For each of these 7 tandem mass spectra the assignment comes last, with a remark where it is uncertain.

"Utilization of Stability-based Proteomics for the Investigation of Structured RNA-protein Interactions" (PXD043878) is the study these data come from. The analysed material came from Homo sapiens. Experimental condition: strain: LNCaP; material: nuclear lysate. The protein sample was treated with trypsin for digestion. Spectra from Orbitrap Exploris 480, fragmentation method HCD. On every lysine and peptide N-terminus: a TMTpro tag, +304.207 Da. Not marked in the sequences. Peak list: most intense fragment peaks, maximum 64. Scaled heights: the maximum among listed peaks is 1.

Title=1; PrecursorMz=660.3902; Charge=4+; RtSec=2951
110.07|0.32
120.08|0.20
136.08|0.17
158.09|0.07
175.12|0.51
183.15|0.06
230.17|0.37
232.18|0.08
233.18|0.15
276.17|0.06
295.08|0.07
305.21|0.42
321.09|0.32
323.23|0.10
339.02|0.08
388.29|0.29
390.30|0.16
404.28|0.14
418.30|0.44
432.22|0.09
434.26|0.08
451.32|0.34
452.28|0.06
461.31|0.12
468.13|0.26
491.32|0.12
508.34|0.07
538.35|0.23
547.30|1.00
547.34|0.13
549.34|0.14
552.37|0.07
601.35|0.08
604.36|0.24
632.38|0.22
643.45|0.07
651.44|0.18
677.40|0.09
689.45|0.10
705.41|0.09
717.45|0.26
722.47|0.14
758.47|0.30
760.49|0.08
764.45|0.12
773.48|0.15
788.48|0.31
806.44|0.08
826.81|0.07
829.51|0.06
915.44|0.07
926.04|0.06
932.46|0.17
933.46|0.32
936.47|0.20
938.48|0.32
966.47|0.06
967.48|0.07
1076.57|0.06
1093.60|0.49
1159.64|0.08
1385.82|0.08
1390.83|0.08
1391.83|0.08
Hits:
1. IEGLAPKLDPEEMKR	near certain, 99%
Error: -1.1 ppm; Share of listed intensity explained: 43%; Residues the ladder does not order: P6-D9, P10-E11, E12-K14
Fragment matches: y1-NH3 (158.09), y1 (175.12), tag ion (305.21), a1 (390.30), b1 (418.30), y4^2+ (434.26), y6^2+ (547.30), b2 (547.34), b3 (604.36), internal PKL (643.45), a4 (689.45), b4 (717.45), internal PKLD (758.47), a5 (760.49), b9^2+ (773.48), b5 (788.48), y10^2+ (926.04), y6-NH3 (1076.57), y6 (1093.60)

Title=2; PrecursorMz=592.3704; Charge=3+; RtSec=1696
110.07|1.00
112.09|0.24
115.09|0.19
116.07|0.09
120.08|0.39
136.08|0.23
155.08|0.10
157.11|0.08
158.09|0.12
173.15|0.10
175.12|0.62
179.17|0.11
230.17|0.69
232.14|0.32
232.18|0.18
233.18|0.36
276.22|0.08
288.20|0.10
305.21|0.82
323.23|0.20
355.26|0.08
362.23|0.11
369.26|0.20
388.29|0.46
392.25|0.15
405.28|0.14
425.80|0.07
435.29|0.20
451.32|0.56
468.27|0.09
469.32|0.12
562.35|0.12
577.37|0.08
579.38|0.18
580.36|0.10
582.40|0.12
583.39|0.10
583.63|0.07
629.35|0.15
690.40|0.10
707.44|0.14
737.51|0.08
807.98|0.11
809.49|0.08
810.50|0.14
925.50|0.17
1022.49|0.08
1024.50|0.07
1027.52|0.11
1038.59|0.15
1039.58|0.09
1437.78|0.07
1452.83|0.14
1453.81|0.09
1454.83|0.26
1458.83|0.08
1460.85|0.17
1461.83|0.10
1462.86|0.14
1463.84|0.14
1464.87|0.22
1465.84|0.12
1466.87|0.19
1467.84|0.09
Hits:
1. KLSMQQK	near certain, 99%
Error: -3.5 ppm; Share of listed intensity explained: 21%; Residues the ladder does not order: none
Fragment matches: tag ion (305.21), b1^2+ (369.26), b2^2+ (425.80), y1 (451.32), b3^2+ (469.32), y2-NH3 (562.35), y2 (579.38), y3 (707.44), b1 (737.51), y5 (925.50), y6 (1038.59)

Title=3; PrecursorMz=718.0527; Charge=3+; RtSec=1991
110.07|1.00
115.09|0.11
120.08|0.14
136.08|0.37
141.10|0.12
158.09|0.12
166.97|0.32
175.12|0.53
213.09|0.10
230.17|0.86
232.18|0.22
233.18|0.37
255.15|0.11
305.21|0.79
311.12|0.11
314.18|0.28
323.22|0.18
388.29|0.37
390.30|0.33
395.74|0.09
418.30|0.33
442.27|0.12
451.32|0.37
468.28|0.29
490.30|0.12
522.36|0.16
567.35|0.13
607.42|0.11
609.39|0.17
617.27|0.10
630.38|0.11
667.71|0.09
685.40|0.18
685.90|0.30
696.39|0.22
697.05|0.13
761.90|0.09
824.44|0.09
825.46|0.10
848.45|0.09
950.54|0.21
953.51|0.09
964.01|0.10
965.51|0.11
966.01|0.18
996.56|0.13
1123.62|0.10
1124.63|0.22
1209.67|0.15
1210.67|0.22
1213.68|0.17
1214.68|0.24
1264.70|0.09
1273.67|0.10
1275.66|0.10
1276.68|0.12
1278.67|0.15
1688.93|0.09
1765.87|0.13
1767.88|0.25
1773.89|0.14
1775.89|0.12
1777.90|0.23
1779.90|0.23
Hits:
1. YVEQSNLM[+15.9949]MEKR	toss-up, 45%
2. YVEQSNLMM[+15.9949]EKR	toss-up, 40%
These differ only in where the modification sits.
Fragment matches, assuming the first: immonium Y (136.08), y1-NH3 (158.09), y1 (175.12), tag ion (305.21), b1 (468.28), b2 (567.35), y2 (607.42), b3 (696.39), b4 (824.44), y5-CH4SO (950.54), y8-CH4SO (1264.70)

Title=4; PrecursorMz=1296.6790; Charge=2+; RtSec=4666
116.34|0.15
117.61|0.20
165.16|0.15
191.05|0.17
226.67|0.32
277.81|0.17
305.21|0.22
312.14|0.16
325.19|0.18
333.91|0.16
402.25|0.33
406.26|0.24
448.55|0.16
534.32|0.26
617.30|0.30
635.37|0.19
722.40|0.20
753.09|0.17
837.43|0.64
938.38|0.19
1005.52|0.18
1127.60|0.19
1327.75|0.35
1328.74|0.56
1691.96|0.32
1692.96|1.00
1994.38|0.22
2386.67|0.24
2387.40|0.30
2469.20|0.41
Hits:
1. TQTSDPAM[+15.9949]LPTMIGLLAEAGVR	very likely, 90%
Error: -7.3 ppm; Share of listed intensity explained: 38%; Residues the ladder does not order: P6-A7, M8-L9, P10-E18, A19-R22
Fragment matches: tag ion (305.21), y4 (402.25), b1 (406.26), b2 (534.32), b3 (635.37), b4 (722.40), b5 (837.43), b7 (1005.52), y13 (1327.75), y13 isotope (1328.74)

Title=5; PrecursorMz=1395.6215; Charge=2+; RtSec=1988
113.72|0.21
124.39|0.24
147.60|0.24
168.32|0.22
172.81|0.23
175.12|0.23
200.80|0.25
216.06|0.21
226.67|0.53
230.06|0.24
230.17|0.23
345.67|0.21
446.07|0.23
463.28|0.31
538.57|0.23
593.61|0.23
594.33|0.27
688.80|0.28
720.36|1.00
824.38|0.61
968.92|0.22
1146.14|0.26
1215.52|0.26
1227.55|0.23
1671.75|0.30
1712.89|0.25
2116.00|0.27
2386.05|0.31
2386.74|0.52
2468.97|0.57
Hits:
1. GTMDDISQEEGSSQGEDSVSGSQR	toss-up, 60%
2. another sequence or form	toss-up, 40%
Fragment matches: y1 (175.12), b2 (463.28), b3 (594.33), y7 (720.36), b5 (824.38)

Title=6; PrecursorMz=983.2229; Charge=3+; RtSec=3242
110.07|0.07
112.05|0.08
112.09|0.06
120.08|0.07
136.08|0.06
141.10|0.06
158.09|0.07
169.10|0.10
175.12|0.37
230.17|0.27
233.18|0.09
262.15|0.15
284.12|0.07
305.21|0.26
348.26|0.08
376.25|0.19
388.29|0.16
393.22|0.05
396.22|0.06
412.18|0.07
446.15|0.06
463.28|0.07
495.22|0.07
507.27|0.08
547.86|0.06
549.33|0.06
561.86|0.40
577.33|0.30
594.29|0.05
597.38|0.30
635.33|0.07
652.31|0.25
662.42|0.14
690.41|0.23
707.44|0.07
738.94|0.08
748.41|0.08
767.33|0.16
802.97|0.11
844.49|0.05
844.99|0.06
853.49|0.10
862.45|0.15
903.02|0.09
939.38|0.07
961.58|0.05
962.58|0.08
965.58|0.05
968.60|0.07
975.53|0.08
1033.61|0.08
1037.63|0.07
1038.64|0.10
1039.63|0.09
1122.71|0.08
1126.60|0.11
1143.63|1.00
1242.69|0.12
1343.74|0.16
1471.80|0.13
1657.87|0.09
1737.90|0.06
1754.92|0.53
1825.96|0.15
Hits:
1. ASNIKAPGEQTVPALNLQNAFR	near certain, 99%
Error: -2.3 ppm; Share of listed intensity explained: 74%; Residues the ladder does not order: G8-E9, P13-A14, A20-F21
Fragment matches: immonium R-NH3 (112.09), immonium F (120.08), internal AP-CO (141.10), y1-NH3 (158.09), internal AP (169.10), y1 (175.12), internal PGE (284.12), tag ion (305.21), a1 (348.26), b1 (376.25), y3 (393.22), internal PALN (396.22), internal PGEQ (412.18), b2 (463.28), y4 (507.27), a3 (549.33), b5^2+ (561.86), b3 (577.33), b6^2+ (597.38), y5 (635.33), a4 (662.42), b4 (690.41), b9^2+ (738.94), y6 (748.41), b10^2+ (802.97), b11-H2O^2+ (844.49), b11-H2O^2+ isotope (844.99), b11^2+ (853.49), y7 (862.45), b12^2+ (903.02), y8 (975.53), b5 (1122.71), y10-NH3 (1126.60), y10 (1143.63), y11 (1242.69), y12 (1343.74), y13 (1471.80), y15 (1657.87), y16-NH3 (1737.90), y16 (1754.92), y17 (1825.96)

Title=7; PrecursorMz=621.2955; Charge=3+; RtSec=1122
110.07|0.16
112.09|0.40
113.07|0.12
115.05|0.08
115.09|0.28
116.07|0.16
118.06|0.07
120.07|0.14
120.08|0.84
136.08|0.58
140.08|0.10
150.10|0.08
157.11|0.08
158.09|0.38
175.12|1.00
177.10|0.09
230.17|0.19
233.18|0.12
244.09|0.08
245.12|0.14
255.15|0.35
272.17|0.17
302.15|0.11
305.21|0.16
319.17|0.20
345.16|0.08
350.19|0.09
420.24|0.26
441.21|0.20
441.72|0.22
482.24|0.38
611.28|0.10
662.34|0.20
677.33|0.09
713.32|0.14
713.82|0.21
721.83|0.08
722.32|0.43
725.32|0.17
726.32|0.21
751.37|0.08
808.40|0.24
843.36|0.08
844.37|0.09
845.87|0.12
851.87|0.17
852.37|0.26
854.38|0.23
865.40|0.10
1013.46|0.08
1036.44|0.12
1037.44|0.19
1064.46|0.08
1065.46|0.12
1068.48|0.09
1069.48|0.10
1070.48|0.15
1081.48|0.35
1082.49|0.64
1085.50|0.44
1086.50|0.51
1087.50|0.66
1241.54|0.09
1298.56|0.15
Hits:
1. DQGGFGDRNEYGSR	near certain, 99%
Error: -1.5 ppm; Share of listed intensity explained: 40%; Residues the ladder does not order: Q2-G4, F5-D7, G12-S13
Fragment matches: immonium R-NH3 (112.09), immonium F (120.08), immonium Y (136.08), y1-H2O (157.11), y1-NH3 (158.09), y1 (175.12), y2-NH3 (245.12), y3-NH3 (302.15), tag ion (305.21), y3 (319.17), b1 (420.24), y7^2+ (441.21), y7^2+ isotope (441.72), y4 (482.24), y5 (611.28), b4 (662.34), y13^2+ (721.83), y6 (725.32), y9-NH3 (1036.44)